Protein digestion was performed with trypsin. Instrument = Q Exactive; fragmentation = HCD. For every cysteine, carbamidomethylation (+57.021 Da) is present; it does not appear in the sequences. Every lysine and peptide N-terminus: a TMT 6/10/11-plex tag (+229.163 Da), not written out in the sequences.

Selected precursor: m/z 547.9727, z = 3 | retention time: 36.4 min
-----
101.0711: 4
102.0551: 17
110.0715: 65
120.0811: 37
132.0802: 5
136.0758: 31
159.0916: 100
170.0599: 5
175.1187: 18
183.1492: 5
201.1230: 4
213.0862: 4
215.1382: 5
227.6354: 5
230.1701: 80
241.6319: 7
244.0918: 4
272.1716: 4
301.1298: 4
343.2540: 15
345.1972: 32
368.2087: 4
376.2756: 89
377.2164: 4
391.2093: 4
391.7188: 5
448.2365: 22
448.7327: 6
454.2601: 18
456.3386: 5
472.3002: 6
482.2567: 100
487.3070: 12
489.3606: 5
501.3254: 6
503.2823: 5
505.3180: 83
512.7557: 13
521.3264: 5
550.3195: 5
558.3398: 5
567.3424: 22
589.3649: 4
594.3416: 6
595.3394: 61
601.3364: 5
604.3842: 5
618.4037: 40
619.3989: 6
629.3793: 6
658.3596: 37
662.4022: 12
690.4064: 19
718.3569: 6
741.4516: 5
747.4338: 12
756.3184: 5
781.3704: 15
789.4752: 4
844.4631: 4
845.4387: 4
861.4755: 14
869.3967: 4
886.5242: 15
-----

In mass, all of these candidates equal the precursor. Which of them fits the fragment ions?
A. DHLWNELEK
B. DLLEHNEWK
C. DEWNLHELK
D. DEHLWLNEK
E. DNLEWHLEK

(A)
b and y ions matched: 10 for A, 2 for B, 5 for C, 3 for D and 5 for E.

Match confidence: firm
Labelled peaks:
* 482.26 = b2
* 159.09 = Imm-W
* 376.28 = y1
* 505.32 = y2
* 230.17 = intact tag
* 110.07 = Imm-H
* 595.34 = b3
* 618.40 = y3
* 345.20 = b1
* 567.34 = a3
* 448.24 = b5++
* 454.26 = a2
* 102.06 = Imm-E
* 512.76 = b6++
* 487.31 = y2-H2O
* 241.63 = b2++
* 301.13 = int WN
* 844.46 = y5-NH3
* 244.09 = int NE
* 391.21 = b4++